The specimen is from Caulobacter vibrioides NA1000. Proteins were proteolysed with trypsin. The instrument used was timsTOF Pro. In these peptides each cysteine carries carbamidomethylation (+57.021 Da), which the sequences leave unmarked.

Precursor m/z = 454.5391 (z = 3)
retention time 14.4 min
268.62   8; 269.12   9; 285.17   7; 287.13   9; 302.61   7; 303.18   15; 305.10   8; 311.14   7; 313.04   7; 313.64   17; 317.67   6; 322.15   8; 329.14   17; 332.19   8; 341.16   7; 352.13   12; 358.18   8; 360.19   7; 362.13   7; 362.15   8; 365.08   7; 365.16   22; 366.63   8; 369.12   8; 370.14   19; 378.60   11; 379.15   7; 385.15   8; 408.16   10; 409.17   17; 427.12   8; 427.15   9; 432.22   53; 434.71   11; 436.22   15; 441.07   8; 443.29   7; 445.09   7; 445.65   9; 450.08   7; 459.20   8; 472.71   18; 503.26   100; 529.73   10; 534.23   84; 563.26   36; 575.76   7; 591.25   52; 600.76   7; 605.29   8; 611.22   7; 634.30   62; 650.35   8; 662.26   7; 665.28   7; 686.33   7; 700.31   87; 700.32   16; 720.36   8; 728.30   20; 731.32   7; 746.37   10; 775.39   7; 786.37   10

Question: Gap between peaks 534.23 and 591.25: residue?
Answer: A residue mass of 57.02, that of glycine (G), matches the observed gap of 57.02.

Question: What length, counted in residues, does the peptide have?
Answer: It contains 12 residues.

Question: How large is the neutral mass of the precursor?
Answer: 1360.595 Da, the result of (m/z minus 1.00728) times 3.

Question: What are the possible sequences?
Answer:
* FRDDGHMAGAER [0.99]

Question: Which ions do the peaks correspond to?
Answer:
y5 503.26
a6 700.31
b4 534.23
y6 634.30
y4 432.22
b5 591.25
a5 563.26
b6 728.30
AGAE internal 329.14
b10^2+ 529.73
y2-NH3 287.13
y3-NH3 358.18

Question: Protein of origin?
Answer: Methyl-accepting chemotaxis protein (CCNA_02402, A0A0H3CAJ9), residues 56 to 67.

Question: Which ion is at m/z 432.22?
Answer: m/z 432.22 represents y4, namely the last 4 residues (GAER), charge 1+.

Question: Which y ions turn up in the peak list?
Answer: y4, y5 and y6.

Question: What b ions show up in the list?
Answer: b4, b5, b6 and b10.